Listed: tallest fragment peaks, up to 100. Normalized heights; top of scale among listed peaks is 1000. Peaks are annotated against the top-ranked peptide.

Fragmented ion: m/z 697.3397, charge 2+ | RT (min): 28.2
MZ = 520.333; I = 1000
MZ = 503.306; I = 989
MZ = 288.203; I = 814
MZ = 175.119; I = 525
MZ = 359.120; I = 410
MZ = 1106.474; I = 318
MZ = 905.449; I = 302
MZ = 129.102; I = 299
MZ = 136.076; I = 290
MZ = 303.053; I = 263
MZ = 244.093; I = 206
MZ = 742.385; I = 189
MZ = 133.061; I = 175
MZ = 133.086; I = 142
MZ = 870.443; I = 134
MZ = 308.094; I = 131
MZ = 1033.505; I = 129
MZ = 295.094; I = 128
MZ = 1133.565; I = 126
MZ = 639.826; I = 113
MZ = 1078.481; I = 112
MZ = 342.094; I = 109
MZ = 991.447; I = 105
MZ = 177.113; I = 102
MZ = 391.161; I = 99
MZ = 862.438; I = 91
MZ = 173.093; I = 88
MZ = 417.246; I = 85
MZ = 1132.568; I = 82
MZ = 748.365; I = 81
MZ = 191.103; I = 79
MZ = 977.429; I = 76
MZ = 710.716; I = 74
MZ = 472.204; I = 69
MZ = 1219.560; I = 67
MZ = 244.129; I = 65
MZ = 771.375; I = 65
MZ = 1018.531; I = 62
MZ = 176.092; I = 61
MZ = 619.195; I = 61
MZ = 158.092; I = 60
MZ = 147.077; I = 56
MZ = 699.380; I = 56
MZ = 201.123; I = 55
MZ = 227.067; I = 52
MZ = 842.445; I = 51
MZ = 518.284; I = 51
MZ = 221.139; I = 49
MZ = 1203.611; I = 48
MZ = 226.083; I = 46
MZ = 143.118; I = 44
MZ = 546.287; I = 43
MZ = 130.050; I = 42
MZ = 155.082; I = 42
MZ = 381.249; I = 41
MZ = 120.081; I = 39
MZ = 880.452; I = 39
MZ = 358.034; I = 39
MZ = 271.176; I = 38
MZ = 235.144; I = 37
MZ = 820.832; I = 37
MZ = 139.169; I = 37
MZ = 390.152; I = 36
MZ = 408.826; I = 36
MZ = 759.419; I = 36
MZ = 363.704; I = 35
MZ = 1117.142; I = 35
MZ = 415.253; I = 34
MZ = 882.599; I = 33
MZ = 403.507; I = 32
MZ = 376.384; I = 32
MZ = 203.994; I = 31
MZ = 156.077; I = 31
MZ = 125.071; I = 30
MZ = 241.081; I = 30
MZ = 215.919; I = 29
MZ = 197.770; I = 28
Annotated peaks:
136.08,imm Y
158.09,y1-17
175.12,y1
226.08,b2-18
227.07,b2-17
244.09,b2
271.18,y2-17
288.20,y2
342.09,b3-17
359.12,b3
417.25,y3
472.20,b4
518.28,y8(2+)
546.29,y4
639.83,y10(2+)
742.39,y6-17
905.45,y7-17
977.43,b8
1018.53,y8-17
1078.48,a9
1106.47,b9
1132.57,y9-18
1133.57,y9-17
1219.56,b10
Leading candidate: DQDIYGREELR
Chance of being right: 99%
PTMs: none
Formula: C58H92N18O22
Calculated monoisotopic mass: 1392.6634 Da
Precursor error: +1.1 ppm
Bond coverage: 8 of 10
Taxon: Homo sapiens
Cleavage: one end was not made by the enzyme
Residues whose order the peaks leave open: Y5-R7

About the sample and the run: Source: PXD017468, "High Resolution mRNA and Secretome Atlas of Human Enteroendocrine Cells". organism=Homo sapiens. Sample details: material: organoid conditioned medium; treatment: forskolin; dose: 10 µM; time: 24 h secretion after 5 days differentiation; extract: 10 kDa filtrate, endogenous peptides. The protein sample was treated with trypsin for digestion. Instrument used: Q Exactive HF. Fragmentation used: HCD.